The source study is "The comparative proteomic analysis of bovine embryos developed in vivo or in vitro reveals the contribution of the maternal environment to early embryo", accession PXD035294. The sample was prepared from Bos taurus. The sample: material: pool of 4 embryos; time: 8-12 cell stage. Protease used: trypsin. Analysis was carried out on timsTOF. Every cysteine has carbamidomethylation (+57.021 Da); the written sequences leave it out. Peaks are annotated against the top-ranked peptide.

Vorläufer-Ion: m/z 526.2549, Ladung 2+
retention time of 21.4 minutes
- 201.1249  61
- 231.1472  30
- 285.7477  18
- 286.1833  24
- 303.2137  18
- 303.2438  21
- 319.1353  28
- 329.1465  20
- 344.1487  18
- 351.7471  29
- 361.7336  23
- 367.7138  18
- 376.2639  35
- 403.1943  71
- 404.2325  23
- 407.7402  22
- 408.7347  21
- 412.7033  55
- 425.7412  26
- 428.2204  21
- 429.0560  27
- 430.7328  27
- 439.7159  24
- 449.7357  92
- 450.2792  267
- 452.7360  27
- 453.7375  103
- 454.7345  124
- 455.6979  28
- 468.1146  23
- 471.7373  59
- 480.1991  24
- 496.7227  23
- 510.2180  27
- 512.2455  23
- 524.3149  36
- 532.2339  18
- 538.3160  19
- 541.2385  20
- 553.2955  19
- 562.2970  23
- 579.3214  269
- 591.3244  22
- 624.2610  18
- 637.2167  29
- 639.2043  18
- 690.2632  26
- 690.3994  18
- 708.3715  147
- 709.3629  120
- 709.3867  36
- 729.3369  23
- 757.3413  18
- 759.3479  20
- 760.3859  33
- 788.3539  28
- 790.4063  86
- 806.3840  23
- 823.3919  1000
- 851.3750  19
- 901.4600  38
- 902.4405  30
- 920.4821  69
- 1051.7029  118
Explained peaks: y2 +KR (303.2137), y3 +F (450.2792), y4 +E (579.3214), y5 +E (708.3715), y6 +D (823.3919), b3 +DID (344.1487), y2-NH3 (286.1833), y4-NH3 (562.2970), y6-NH3 (806.3840), y6-H2O 2+ (403.1943), a2 (201.1249)
Assignment: DIDEEFKR
Estimated probability: 0.99
Modified residues: none; Molecular formula: C45H70N12O17; Theoretical neutral mass: 1050.4982 Da; Cleavages seen: 5 of 7